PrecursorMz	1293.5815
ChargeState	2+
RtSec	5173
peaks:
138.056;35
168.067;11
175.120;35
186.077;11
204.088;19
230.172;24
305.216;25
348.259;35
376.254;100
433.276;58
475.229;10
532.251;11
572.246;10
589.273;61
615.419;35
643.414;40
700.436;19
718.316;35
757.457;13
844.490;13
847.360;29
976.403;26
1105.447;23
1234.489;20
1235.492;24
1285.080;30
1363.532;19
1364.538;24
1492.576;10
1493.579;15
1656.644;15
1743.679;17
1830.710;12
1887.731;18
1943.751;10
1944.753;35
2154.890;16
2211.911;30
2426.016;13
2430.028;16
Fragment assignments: y1 (175.120), whole tag (305.216), a1 (348.259), b1 (376.254), b2 (433.276), y5 (475.229), y6 (532.251), y7-NH3 (572.246), y7 (589.273), a4 (615.419), b4 (643.414), b5 (700.436), y8 (718.316), b6 (757.457), b7 (844.490), y9 (847.360), y10 (976.403), y11 (1105.447), y12 (1234.489), y12 iso1 (1235.492), precursor-NH3++ (1285.080), y13 (1363.532), y13 iso1 (1364.538), y14 (1492.576), y14 iso1 (1493.579), y19 (1943.751)
What it could be:
- [+304.2071]-AGPLGGSSYEEEEEEEGGGGGER (almost certain)
PTMs: a TMTpro tag on the N-terminus | Calculated mass: 2585.1326 Da | Error: +6.1 ppm | Explained intensity: 73% | Bond coverage: 17 of 22 | Observed mass: 2585.148 Da

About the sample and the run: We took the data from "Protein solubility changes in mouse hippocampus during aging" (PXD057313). The sample derives from Mus musculus. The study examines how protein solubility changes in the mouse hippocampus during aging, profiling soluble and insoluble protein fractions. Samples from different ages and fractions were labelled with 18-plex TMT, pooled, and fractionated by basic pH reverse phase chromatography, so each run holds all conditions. Conditions of this sample: run type: fraction series; material: hippocampus; fraction: 14. Proteins were digested with trypsin. Tandem mass spectra were obtained on Orbitrap Exploris 480 by means of HCD fragmentation.